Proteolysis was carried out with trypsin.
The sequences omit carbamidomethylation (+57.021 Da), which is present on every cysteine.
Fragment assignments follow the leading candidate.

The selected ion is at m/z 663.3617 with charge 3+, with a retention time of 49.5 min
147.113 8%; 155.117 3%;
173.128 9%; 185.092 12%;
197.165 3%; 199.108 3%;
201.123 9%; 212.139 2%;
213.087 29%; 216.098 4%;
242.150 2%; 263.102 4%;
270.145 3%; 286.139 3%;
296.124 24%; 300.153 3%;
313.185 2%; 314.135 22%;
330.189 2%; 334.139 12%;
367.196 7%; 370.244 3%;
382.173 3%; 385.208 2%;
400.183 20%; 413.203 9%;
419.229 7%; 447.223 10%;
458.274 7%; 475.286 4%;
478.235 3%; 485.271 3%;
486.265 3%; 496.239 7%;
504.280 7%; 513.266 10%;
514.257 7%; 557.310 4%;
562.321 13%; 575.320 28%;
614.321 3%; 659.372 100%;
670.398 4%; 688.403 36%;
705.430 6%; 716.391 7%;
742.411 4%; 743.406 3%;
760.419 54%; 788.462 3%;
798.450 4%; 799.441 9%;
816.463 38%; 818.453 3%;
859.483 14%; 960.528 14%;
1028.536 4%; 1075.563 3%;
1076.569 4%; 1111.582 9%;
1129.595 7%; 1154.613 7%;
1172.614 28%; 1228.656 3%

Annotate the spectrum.
147.113 is y1; 173.128 is internal TV-CO; 185.092 is internal PS; 199.108 is internal TP; 201.123 is internal TV; 213.087 is internal PD; 216.098 is internal SQ; 242.150 is internal IQ; 263.102 is internal FD; 286.139 is internal TPS; 296.124 is internal PDT-H2O; 300.153 is internal DAI; 313.185 is internal AIQ; 314.135 is internal PDT; 330.189 is y6++; 334.139 is internal FDA; 370.244 is y3-H2O; 385.208 is internal VTPS; 400.183 is internal PSSQ; 413.203 is internal PDTV; 447.223 is internal IFDA; 475.286 is y4; 486.265 is b4-H2O; 504.280 is b4; 513.266 is internal PSSQI; 557.310 is b5-H2O; 562.321 is y5; 575.320 is b5; 659.372 is y6; 670.398 is b6-H2O; 688.403 is b6; 742.411 is y7-H2O; 760.419 is y7; 788.462 is a7; 798.450 is b7-H2O; 799.441 is b7-NH3; 816.463 is b7; 859.483 is y8; 960.528 is y9; 1028.536 is b9; 1075.563 is y10; 1076.569 is y10 isotope; 1111.582 is b10-H2O; 1129.595 is b10; 1154.613 is y11-H2O; 1172.614 is y11; 1228.656 is b11

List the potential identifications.
KIFDAIQPDTVTPSSQIK
Confidence in the match: confident